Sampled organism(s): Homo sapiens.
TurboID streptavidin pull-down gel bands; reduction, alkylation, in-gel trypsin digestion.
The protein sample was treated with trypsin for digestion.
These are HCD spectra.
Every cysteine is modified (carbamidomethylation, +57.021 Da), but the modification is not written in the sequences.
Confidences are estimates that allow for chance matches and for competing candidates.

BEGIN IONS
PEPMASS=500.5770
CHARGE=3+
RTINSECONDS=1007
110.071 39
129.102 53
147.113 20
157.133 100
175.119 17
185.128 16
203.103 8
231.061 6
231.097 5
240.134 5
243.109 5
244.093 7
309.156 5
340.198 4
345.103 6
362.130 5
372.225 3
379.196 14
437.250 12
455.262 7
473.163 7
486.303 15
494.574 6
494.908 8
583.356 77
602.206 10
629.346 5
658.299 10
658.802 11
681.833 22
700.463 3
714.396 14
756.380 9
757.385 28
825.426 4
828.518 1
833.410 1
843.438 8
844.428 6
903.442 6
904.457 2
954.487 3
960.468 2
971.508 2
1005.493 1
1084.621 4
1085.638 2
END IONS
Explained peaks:
147.113,y1+ +K
486.303,y4+ +PNK
583.356,y5+ +P
714.396,y6+ +M
843.438,y7+ +E
658.299,y11++
185.128,b2+ +AI
129.102,y1-H2O+
372.225,y3-NH3+
825.426,y7-H2O+
157.133,a2+
494.574,prec-H2O+++
231.061,int(DD)
243.109,int(NQ)
309.156,int(PPN)
340.198,int(PNK)
345.103,int(DDN)
437.250,int(PPNK)
473.163,int(DDNQ)
494.908,prec-H2O+++ M+1
658.802,y11++ M+1
Possible sequences: {"AIDDNQEMPPNKK": "99%"}
Mods: none
Calculated mass: 1498.7086 Da
Explained intensity: 64%
Bond coverage: 6 of 12
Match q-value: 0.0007
Protein match: THO complex subunit 2 (THOC2, Q8NI27)
Residues: 912-924
Organism: Homo sapiens
Order not shown by the fragments: A1-I2, D3-Q6, P10-K12